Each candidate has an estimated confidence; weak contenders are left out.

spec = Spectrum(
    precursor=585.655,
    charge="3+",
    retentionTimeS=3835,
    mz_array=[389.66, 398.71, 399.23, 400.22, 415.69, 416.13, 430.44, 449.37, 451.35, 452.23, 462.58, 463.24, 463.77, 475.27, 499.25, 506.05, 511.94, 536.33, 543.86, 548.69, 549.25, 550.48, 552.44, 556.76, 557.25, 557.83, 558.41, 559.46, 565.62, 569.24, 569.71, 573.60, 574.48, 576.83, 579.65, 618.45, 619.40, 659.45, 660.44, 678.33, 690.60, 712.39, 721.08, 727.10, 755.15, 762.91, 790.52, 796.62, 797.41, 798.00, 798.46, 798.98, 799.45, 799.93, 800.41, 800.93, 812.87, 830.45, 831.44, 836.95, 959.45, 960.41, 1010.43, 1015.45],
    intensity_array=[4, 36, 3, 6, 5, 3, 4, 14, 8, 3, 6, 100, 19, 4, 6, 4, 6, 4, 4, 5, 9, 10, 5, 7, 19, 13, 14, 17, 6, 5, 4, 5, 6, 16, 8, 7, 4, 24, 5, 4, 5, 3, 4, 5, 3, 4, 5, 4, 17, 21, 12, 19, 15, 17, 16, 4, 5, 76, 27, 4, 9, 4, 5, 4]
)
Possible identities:
* [+304.2071]-VALAHEPDFAPGAR - 99%
PTMs: a TMTpro tag on the N-terminus; Chemical formula: C73[13C]7H124N20[15N]2O22; Theoretical neutral mass: 1753.9436 Da; Intensity explained: 46%; Cleavages seen: 8 of 13; Protein: D-alanyl-D-alanine carboxypeptidase (KY5_2683c, A0A291Q7J8); Position in protein: 179-192
Fragment annotation: 463.24 b6++; 830.45 y8+; 398.71 b5++; 831.44 y8+ M+1; 659.45 b4+; 959.45 y9+; 549.25 y10++; 451.35 y13+++; 618.45 y6+; 511.94 b7++; 400.22 y4+; 415.69 y8++; 660.44 b4+ M+1; 796.62 b5+; 475.27 b2+; 960.41 y9+ M+1

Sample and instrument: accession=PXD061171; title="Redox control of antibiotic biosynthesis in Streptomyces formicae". The sample originates from Streptomyces formicae. Sample conditions: material: whole-cell biomass; medium: SFM agar; time: 5 days growth. The peptides come from proteins digested with trypsin. Data were collected with CID fragmentation on Orbitrap Eclipse. Expect fragment mass errors of up to 0.5 m/z.